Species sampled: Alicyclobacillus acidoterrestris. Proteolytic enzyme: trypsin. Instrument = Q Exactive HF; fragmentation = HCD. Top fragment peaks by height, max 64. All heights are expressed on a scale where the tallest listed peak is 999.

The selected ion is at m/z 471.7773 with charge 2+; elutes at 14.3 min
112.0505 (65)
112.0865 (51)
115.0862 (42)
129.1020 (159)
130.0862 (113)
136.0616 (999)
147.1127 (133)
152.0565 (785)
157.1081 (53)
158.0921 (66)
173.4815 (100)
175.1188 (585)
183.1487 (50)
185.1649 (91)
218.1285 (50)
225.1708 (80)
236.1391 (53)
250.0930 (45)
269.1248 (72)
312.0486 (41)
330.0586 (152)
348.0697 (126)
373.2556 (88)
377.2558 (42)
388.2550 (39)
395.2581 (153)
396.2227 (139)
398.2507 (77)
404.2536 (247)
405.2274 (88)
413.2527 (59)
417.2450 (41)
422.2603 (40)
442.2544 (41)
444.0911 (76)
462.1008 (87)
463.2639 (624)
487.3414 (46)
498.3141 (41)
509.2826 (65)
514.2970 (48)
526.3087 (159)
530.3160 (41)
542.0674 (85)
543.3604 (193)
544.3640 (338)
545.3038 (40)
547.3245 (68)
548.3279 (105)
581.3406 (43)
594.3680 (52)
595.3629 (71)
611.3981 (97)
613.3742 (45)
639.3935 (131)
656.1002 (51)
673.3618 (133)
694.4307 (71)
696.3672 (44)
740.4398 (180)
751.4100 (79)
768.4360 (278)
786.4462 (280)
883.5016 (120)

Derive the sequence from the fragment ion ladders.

A precursor at m/z 471.7773 with charge 2+ means a neutral mass of 941.540 Da.

The y series goes from the C-terminus, and its starting value is water plus a proton (19.018):
y1 175.1188: +156.1010 = R
y3 417.2450: +242.1262 = perhaps E + L/I, or K + N (order unknown)
y4 545.3038: +128.0588 = Q
y5 673.3618: +128.0580 = Q
y6 786.4462: +113.0844 = L/I
Subtracting the last y ion from MH+: 156.10 = R

Here is the b series, read from the N-terminus and starting from a proton (1.007):
b? 398.2507: +397.2434 = a gap of unknown composition
b? 526.3087: +128.0580 = Q
b? 639.3935: +113.0848 = L/I
b? 768.4360: +129.0425 = E
Spacing between the final b ion and MH+ minus water: 156.10 = R

The peptide RLQQLER is the match, with a theoretical mass of 941.541 Da. These steps cannot tell L from I.

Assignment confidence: confident
Fragment annotation: imm R-17 = 112.0865 | y1-18 = 157.1081 | y1-17 = 158.0921 | y1 = 175.1188 | b3 = 398.2507 | y3 = 417.2450 | parent-17(2+) = 463.2639 | a4 = 498.3141 | b4-17 = 509.2826 | b4 = 526.3087 | y4 = 545.3038 | a5 = 611.3981 | b5 = 639.3935 | y5 = 673.3618 | a6 = 740.4398 | b6-17 = 751.4100 | b6 = 768.4360 | y6 = 786.4462